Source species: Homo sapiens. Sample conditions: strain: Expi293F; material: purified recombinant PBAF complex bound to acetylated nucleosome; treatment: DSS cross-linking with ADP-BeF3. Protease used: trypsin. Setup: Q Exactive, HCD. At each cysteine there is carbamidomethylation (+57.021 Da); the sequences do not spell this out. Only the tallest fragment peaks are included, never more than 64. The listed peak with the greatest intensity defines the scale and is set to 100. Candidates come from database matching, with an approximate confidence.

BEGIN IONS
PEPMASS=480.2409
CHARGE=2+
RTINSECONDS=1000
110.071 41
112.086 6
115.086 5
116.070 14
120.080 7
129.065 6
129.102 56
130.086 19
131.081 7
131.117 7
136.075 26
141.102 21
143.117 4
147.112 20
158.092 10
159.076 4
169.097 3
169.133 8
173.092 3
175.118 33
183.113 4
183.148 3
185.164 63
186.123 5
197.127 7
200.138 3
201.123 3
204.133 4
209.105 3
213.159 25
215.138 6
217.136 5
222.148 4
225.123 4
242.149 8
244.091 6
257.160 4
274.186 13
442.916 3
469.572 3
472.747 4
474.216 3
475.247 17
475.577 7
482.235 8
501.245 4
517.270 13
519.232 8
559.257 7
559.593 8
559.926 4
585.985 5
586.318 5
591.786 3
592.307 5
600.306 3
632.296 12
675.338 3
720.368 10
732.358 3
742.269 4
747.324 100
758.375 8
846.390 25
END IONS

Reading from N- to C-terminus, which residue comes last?
Arginine, symbol R.

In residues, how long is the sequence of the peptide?
It has 8 residues.

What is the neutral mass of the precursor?
Mass (neutral) 958.467 Da, computed as (m/z − 1.00728) × 2.

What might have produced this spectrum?
1. IVDDNEVR - 99%

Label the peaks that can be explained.
ion	m/z
Imm-R-NH3	112.086
y(1)-NH3	158.092
y(1)	175.118
a(2)	185.164
b(2)	213.159
internal-NE	244.091
y(2)-NH3	257.160
y(2)	274.186
y(4)	517.270
y(5)	632.296
y(6)	747.324
y(7)	846.390

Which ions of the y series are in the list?
y1, y2, y4, y5, y6 and y7.